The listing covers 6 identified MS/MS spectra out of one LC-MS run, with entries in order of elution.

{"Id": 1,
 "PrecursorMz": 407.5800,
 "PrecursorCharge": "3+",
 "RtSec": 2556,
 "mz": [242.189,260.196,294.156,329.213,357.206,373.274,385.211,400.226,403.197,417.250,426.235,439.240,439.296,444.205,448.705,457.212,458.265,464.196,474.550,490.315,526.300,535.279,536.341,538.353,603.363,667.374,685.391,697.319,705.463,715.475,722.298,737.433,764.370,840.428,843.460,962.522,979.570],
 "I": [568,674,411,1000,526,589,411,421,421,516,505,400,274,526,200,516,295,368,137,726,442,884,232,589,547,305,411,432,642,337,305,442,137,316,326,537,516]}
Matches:
  IKEVSQYILK (confidence 0.90)
Precursor neutral mass: 1219.718 Da
Fragment ions:
m/z 260.196: y2
m/z 373.274: y3
m/z 536.341: y4
m/z 242.189: b2
m/z 685.391: b6
m/z 417.250: y7-NH3^2
m/z 962.522: y8-NH3
m/z 667.374: b6-H2O
m/z 444.205: int(EVSQ)

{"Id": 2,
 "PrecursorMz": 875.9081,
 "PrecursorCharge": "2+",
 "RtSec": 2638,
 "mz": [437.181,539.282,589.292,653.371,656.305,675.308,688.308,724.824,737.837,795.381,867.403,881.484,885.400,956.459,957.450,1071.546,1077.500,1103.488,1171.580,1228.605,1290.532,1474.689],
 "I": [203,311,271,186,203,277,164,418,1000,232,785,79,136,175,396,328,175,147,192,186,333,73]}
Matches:
  YIC(+57.02)SGTIAPNSNYYK (confidence 0.90)
Precursor neutral mass: 1749.802 Da
Fragment ions:
m/z 885.400: y7
m/z 956.459: y8
m/z 1474.689: y13
m/z 737.837: y13^2
m/z 437.181: b3
m/z 795.381: b7
m/z 1077.500: b10
m/z 656.305: y5-H2O
m/z 867.403: prec-NH3^2

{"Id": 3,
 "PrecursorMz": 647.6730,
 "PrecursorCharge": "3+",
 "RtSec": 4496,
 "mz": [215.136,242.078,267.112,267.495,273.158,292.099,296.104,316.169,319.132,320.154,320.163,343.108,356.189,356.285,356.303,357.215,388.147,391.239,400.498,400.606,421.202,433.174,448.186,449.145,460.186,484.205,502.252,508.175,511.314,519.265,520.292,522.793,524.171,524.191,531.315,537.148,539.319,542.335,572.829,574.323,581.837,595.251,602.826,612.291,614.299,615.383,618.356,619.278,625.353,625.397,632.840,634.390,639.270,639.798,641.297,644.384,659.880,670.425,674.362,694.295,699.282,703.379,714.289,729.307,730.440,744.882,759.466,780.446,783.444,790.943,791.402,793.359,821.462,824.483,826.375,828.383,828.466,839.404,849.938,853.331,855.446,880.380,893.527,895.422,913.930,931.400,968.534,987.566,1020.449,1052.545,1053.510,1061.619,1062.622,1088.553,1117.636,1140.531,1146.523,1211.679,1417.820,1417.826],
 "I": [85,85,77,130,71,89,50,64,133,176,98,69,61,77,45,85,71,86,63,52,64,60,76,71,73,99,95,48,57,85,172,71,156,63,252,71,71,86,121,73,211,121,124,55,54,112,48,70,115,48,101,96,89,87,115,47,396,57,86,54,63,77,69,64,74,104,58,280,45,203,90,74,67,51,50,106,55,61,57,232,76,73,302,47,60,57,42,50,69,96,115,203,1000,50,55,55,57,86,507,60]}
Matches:
  GDGMYVGVTPALFINMKK (confidence 0.90)
Precursor neutral mass: 1939.997 Da
Fragment ions:
m/z 520.292: y4
m/z 780.446: y6
m/z 893.527: y7
m/z 1061.619: y9
m/z 531.315: y9^2
m/z 581.837: y10^2
m/z 659.880: y12^2
m/z 1417.826: y13
m/z 790.943: y14^2
m/z 880.380: b9
m/z 522.793: y9-NH3^2
m/z 572.829: y10-H2O^2
m/z 343.108: b4-H2O
m/z 320.163: int(YVG)
m/z 357.215: int(VGVT)
m/z 542.335: int(PALFI)

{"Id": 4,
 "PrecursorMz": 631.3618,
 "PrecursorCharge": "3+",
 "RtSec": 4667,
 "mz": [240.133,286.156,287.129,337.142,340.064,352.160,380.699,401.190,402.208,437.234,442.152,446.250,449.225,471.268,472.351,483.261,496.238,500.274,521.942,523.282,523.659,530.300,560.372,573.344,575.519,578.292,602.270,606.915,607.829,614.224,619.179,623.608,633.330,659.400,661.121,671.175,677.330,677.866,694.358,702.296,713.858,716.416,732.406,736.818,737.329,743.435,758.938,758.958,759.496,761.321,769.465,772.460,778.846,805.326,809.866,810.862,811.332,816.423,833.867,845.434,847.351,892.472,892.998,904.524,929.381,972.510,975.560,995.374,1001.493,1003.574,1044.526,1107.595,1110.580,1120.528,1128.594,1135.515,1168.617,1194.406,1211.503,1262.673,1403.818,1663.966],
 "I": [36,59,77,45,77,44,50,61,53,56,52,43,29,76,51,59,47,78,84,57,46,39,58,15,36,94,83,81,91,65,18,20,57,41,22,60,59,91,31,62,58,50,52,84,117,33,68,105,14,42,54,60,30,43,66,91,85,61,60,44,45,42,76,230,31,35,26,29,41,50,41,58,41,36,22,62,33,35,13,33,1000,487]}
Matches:
  EVFISGLNKPFGMLVLK (confidence 0.90)
Precursor neutral mass: 1891.064 Da
Fragment ions:
m/z 472.351: y4
m/z 904.524: y8
m/z 1403.818: y13
m/z 758.958: y14^2
m/z 1663.966: y15
m/z 633.330: b6
m/z 471.268: b4-H2O
m/z 607.829: b11-H2O^2
m/z 449.225: int(FGML)

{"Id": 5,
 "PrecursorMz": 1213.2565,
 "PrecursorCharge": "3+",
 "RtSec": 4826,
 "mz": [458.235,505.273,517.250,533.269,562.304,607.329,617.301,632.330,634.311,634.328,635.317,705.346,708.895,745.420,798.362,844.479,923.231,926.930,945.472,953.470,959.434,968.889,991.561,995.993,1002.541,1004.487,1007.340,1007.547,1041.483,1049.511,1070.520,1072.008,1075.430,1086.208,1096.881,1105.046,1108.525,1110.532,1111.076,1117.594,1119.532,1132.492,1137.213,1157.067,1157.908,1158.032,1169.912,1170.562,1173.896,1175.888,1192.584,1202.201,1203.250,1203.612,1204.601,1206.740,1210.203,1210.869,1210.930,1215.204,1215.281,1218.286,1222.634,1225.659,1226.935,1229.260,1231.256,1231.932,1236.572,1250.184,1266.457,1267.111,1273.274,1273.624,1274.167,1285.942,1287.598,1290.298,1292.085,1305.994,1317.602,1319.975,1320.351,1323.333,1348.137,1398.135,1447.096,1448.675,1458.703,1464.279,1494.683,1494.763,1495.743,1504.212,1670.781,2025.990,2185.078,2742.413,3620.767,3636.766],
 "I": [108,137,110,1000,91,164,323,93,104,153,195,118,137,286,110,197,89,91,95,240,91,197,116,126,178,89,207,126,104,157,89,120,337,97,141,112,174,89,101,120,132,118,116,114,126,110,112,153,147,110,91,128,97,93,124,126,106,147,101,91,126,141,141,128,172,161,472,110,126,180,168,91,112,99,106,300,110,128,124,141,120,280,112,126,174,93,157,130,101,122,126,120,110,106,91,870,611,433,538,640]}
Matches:
  NSALFTPVDYFAQSAGPTQFTSDANYVLVSNNAK (confidence 0.90)
Precursor neutral mass: 3636.748 Da
Fragment ions:
m/z 632.330: y6
m/z 745.420: y7
m/z 844.479: y8
m/z 1007.547: y9
m/z 1495.743: y14
m/z 2025.990: y19
m/z 533.269: b5
m/z 634.328: b6
m/z 945.472: b9
m/z 1108.525: b10
m/z 1004.487: y19-H2O^2
m/z 617.301: b6-NH3
m/z 505.273: a5

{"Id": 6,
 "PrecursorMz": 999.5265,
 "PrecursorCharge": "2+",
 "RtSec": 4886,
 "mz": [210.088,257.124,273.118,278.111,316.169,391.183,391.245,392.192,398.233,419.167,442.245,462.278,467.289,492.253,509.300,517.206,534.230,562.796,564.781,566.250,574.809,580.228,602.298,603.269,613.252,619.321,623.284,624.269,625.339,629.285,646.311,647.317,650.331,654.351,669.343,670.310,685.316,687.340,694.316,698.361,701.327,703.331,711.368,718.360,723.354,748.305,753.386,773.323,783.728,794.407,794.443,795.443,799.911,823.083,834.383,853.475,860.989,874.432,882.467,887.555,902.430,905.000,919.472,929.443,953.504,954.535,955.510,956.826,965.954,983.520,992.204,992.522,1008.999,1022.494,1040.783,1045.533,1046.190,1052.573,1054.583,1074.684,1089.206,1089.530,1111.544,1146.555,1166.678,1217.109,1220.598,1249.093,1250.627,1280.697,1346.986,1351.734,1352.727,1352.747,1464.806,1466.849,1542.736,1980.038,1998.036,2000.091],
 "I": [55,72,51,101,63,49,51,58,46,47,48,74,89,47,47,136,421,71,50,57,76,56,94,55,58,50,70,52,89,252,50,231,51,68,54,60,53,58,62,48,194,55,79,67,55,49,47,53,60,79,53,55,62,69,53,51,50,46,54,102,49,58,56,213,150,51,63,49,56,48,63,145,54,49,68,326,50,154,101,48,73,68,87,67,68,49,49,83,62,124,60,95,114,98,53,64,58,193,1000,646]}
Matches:
  YNANALADIVTLNYAMLK (confidence 0.90)
Precursor neutral mass: 1997.038 Da
Fragment ions:
m/z 462.278: y4
m/z 625.339: y5
m/z 953.504: y8
m/z 1052.573: y9
m/z 1280.697: y11
m/z 1351.734: y12
m/z 1464.806: y13
m/z 278.111: b2
m/z 534.230: b5
m/z 647.317: b6
m/z 718.360: b7
m/z 1045.533: b10
m/z 517.206: b5-NH3
m/z 701.327: b7-NH3
m/z 929.443: b9-NH3
m/z 619.321: a6
m/z 1998.036: prec
m/z 257.124: int(ANA)
m/z 316.169: int(AML)
m/z 1352.727: y12 13C
m/z 1352.747: y12 13C

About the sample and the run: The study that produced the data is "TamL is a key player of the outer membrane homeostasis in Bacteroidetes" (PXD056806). organism=Flavobacterium johnsoniae. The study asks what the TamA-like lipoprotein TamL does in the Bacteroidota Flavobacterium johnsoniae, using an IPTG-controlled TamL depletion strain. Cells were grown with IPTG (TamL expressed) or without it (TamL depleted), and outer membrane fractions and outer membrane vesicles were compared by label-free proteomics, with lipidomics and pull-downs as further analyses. Recorded for this sample: medium: CYE medium. Protease used: trypsin. Mass spectrometer: timsTOF Pro.